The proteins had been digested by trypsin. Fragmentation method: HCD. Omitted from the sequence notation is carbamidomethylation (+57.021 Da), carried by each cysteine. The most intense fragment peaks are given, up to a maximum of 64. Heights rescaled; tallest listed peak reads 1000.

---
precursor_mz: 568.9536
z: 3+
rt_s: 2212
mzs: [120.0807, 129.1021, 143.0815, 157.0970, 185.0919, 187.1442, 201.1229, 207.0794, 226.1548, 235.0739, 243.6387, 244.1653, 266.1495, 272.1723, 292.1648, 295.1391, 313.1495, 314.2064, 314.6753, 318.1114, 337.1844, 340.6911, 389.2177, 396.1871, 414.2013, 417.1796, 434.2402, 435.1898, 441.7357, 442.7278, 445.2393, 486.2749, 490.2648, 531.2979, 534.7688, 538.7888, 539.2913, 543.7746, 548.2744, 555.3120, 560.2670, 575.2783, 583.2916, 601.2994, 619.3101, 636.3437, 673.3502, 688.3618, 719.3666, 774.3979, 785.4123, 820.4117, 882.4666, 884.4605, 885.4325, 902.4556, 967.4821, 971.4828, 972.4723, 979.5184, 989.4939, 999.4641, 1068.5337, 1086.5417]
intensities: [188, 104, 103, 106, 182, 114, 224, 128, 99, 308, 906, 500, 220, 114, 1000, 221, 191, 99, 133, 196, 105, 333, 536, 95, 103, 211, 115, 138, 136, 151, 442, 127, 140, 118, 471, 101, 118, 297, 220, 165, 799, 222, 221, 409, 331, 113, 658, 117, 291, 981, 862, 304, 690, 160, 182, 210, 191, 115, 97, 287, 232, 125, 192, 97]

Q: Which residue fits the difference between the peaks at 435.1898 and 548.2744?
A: Observed 113.0846, residue mass 113.0841, matched to leucine or isoleucine (L/I).

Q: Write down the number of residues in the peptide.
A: Residues: 16.

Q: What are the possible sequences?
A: M[Oxidation]STVLAPSQTLDSNPK
Estimated confidence: secure, 99%

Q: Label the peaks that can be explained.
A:
- y2+ +PK, 244.1653
- y4+ +SN, 445.2393
- y5+ +D, 560.2670
- y6+ +L, 673.3502
- y7+ +T, 774.3979
- y8+ +Q, 902.4556
- y9+ +S, 989.4939
- y10+ +P, 1086.5417
- y10++, 543.7746
- b2+ +M[Oxidation]S, 235.0739
- b4+ +TV, 435.1898
- b5+ +L, 548.2744
- b6+ +A, 619.3101
- y1-H2O+, 129.1021
- y2-H2O+, 226.1548
- y8-NH3+, 885.4325
- y8-H2O++, 442.7278
- y9-H2O+, 971.4828
- y10-H2O+, 1068.5337
- y10-H2O++, 534.7688
- b3-H2O+, 318.1114
- b4-H2O+, 417.1796
- b6-CH4SO+, 555.3120
- b6-H2O+, 601.2994
- a2+, 207.0794
- int. PS-CO, 157.0970
- int. PS, 185.0919
- int. TV, 201.1229
- int. PSQ-H2O, 295.1391
- int. PSQ, 313.1495
- int. TVL, 314.2064

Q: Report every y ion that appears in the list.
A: y2, y4, y5, y6, y7, y8, y9 and y10.

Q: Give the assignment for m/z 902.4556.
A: m/z 902.4556 corresponds to y8+, i.e. the last 8 residues (QTLDSNPK), charge 1+.